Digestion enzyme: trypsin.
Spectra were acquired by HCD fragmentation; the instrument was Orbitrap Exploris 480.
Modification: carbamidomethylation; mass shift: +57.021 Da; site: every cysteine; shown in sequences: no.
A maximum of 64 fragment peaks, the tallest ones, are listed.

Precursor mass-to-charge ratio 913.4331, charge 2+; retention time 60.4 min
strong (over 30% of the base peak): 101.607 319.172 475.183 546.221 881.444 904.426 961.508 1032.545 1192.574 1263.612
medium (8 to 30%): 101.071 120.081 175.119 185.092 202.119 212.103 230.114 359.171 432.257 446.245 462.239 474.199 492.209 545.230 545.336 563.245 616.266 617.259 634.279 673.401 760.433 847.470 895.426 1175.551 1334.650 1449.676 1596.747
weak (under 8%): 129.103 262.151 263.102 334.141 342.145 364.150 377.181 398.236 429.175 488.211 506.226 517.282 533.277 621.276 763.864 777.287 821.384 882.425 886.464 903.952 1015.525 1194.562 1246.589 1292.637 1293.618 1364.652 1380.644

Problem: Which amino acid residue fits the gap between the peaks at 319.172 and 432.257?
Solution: Subtraction gives 113.085, which matches the residue mass of leucine or isoleucine (L/I) (113.084).

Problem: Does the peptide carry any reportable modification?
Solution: No modification to report.

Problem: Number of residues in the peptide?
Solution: Residues: 18.

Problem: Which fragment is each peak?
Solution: [(101.071, "a1"), (120.081, "F immonium"), (175.119, "y1"), (202.119, "a2"), (212.103, "b2-H2O"), (230.114, "b2"), (262.151, "y2"), (263.102, "int FD"), (319.172, "y3"), (334.141, "int FDA"), (359.171, "b3-H2O"), (364.150, "int TFD"), (377.181, "b3"), (432.257, "y4"), (474.199, "b4-H2O"), (475.183, "b4-NH3"), (492.209, "b4"), (545.230, "b5-H2O"), (545.336, "y5"), (546.221, "b5-NH3"), (563.245, "b5"), (617.259, "b6-NH3"), (634.279, "b6"), (673.401, "y7"), (760.433, "y8"), (777.287, "b7-NH3"), (847.470, "y9"), (904.426, "precursor-H2O++"), (961.508, "y10"), (1015.525, "y11-NH3"), (1032.545, "y11"), (1175.551, "y12-NH3"), (1192.574, "y12"), (1246.589, "y13-NH3"), (1263.612, "y13"), (1334.650, "y14"), (1449.676, "y15"), (1596.747, "y16")]

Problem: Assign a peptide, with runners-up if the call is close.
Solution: QTFDAACANSSGAIIGSR, 0.99
Probable co-eluting peptide: ALDSFSGKDQM[+15.9949]IAPAMK (2+, m/z 913.44): y4 446.245, y5 517.282, y12 1292.637, b13 1380.644